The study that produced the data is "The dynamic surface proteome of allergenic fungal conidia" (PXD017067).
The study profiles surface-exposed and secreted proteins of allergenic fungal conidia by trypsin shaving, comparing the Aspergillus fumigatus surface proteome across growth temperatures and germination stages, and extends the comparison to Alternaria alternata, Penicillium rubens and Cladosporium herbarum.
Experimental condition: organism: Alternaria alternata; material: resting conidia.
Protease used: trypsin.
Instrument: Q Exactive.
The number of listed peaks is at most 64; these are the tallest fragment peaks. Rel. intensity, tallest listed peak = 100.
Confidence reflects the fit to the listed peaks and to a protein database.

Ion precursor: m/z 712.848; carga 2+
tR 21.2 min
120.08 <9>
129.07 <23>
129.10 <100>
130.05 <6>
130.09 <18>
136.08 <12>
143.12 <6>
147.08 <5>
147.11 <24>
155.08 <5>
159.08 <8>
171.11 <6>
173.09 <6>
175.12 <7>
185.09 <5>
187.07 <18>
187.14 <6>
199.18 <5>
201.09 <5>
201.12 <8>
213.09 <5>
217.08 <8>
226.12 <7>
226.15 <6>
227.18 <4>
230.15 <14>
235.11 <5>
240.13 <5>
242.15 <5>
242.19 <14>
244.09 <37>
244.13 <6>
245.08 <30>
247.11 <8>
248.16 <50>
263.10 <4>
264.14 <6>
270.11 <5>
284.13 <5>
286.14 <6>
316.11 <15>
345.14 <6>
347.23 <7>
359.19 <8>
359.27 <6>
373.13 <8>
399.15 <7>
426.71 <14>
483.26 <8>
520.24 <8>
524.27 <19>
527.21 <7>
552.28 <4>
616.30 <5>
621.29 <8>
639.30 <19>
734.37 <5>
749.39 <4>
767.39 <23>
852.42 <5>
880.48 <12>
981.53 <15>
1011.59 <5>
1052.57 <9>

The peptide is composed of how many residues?
Residue count: 13.

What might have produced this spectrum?
- GADEATIKDFETK (0.99)

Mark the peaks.
| m/z | ion |
|---|---|
| 120.08 | Imm-F |
| 129.07 | b2 |
| 129.10 | y1-18 |
| 130.09 | y1-17 |
| 147.11 | y1 |
| 155.08 | int(AT-18) |
| 159.08 | int(AD-28) |
| 173.09 | int(AT) |
| 187.07 | int(AD) |
| 201.09 | int(EA) |
| 217.08 | int(DE-28) |
| 230.15 | y2-18 |
| 235.11 | int(DF-28) |
| 242.19 | int(IK) |
| 244.09 | b3 |
| 244.13 | int(KD) |
| 245.08 | int(DE) |
| 248.16 | y2 |
| 263.10 | int(DF) |
| 316.11 | int(ADE) |
| 345.14 | a4 |
| 359.19 | y3-18 |
| 373.13 | b4 |
| 520.24 | int(KDFE) |
| 524.27 | y4 |
| 527.21 | b6-18 |
| 621.29 | y5-18 |
| 639.30 | y5 |
| 749.39 | y6-18 |
| 767.39 | y6 |
| 880.48 | y7 |
| 981.53 | y8 |
| 1052.57 | y9 |

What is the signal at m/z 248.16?
m/z 248.16, ion y2, the last 2 residues (TK), charge 1+.